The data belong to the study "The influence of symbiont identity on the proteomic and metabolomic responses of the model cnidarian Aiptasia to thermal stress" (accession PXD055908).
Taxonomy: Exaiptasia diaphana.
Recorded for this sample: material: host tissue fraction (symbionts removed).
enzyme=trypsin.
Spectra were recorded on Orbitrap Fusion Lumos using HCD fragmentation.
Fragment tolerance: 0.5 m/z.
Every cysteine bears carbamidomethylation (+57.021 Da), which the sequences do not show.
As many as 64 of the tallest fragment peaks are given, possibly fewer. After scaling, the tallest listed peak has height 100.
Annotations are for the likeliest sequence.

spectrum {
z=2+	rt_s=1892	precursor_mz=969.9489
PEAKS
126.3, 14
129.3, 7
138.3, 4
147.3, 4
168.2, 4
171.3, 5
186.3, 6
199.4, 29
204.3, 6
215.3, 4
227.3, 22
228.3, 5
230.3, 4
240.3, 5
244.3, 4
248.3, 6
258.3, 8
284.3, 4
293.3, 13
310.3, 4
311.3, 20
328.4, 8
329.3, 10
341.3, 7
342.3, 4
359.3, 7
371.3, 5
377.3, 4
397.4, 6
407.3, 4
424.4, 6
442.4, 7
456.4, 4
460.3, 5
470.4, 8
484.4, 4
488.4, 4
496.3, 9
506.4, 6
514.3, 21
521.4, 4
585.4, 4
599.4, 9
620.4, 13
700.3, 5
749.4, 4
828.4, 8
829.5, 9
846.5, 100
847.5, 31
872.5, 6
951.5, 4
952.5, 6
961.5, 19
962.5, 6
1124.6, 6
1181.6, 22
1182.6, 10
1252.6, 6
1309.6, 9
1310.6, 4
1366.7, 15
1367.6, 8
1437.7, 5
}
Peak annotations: 846.5 (y7+), 847.5 (y7+ isotope), 199.4 (a2+), 227.3 (b2+), 1181.6 (y10+), 311.3 (b3-NH3+), 961.5 (y8+), 1366.7 (y13+), 620.4 (y5+), 1182.6 (y10+ isotope), 1309.6 (y12+), 829.5 (y7-NH3+), 828.4 (y7-H2O+), 1367.6 (y13+ isotope), 328.4 (b3+), 359.3 (y3-H2O+), 962.5 (y8+ isotope), 506.4 (y4+), 248.3 (y2+), 1252.6 (y11+), 397.4 (b4-H2O+), 1124.6 (y9+), 1437.7 (y14+), 1310.6 (y12+ isotope), 230.3 (y2-H2O+), 377.3 (y3+), 484.4 (b5-H2O+), 147.3 (y1+), 488.4 (y4-H2O+), 310.3 (b3-H2O+), 749.4 (y6+)
Proposed peptide: LITSSAGGAGYDPENEETK [0.99]
PTMs: none
Chemical formula: C81H127N21O34
Calculated monoisotopic mass: 1937.8854 Da
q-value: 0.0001
Order taken from the database: none